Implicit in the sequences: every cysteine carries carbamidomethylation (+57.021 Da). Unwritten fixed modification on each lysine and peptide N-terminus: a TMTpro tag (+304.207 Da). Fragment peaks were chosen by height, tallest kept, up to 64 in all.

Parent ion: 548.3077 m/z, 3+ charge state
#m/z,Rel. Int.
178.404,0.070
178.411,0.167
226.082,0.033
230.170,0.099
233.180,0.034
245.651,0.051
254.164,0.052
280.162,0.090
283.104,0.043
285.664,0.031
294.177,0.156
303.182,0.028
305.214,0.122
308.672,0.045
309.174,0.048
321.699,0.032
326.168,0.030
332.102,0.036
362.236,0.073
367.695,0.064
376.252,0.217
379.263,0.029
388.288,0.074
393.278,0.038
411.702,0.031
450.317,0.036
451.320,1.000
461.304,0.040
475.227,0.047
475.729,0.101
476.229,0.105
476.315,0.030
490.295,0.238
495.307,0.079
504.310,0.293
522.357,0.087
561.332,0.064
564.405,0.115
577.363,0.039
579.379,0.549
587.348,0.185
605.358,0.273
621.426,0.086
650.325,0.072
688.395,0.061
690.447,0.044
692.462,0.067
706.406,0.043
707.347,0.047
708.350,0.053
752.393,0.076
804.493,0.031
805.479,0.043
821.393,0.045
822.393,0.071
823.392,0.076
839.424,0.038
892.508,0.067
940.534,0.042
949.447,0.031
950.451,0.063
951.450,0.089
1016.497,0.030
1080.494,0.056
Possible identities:
* AQTM[Oxidation]SNS[Dehydrated]GIK - 85%
Bonds covered: 9 of 9
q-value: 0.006
Protein: Aminoacyl tRNA synthase complex-interacting multifunctional protein 1 (AIMP1, Q12904)
Measured neutral mass: 1641.901 Da
Identified fragments:
305.214 intact tag
376.252 b1
451.320 y1
476.315 a2
504.310 b2
564.405 y2
577.363 a3
587.348 b3-H2O
605.358 b3
621.426 y3
688.395 b4-CH4SO
690.447 y4
752.393 b4
804.493 y5
822.393 b5-NH3
839.424 b5

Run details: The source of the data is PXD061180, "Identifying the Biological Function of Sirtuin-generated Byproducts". Material from Homo sapiens was analysed. Experimental condition: strain: HCT116; material: cell lysate; extract: soluble fraction after 48-58 °C heat gradient; multiplexed treatments: water control, O-acetyl-ADP-ribose, ADP-ribose, nicotinamide, NAD, AMP (1 mM each). The sample was digested using trypsin. Peptides were fragmented with HCD and the spectra were recorded on Orbitrap Fusion Lumos.